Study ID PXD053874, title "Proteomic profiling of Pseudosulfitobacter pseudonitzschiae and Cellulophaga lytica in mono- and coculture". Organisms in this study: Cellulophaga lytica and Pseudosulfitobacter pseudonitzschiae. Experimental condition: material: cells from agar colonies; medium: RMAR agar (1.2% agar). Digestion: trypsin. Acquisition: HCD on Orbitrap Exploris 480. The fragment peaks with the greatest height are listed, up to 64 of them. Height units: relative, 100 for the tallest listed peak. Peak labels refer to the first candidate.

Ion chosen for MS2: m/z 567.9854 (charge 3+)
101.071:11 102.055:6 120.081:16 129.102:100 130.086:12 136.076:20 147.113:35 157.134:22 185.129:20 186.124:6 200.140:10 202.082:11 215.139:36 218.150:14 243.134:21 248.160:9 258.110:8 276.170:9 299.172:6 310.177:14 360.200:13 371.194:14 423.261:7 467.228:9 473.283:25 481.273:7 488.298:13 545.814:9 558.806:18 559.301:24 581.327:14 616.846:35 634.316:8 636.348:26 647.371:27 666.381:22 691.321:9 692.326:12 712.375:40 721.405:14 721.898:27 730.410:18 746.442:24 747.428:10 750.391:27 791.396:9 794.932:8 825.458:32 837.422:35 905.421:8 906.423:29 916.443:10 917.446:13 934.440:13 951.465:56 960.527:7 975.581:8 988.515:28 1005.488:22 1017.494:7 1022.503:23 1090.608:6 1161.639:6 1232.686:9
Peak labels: 147.113 (y1 +K), 248.160 (y2 +T), 647.371 (y7), 746.442 (y8 +V), 975.581 (y10 +TK), 488.298 (y10^2), 1090.608 (y11 +D), 545.814 (y11^2), 1161.639 (y12 +A), 581.327 (y12^2), 1232.686 (y13 +A), 616.846 (y13^2), 666.381 (y14^2 +V), 730.410 (y15^2 +Q), 794.932 (y16^2 +E), 243.134 (b2 +LE), 371.194 (b3 +Q), 129.102 (y1-H2O), 130.086 (y1-NH3), 721.405 (y15-H2O^2), 721.898 (y15-NH3^2), 215.139 (a2), 258.110 (internal AAD), 101.071 (Q immonium), 102.055 (E immonium)
Best match: LEQVAADTKVGGATLTK
Assignment confidence: very high, 99%
Formula: C73H128N20O26; Precursor mass error: +2.1 ppm; Bond coverage: 11 of 16; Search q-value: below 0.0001; Organism: Cellulophaga lytica; Observed mass: 1700.934 Da; Order not shown by the fragments: T8-K9, G11-L15
Probably mixed in: LANSNYLNAR (2+), giving 185.129 (b2), 299.172 (b3), 360.200 (y3), 473.283 (y4), 636.348 (y5), 750.391 (y6), 837.422 (y7), 951.465 (y8), 1022.503 (y9)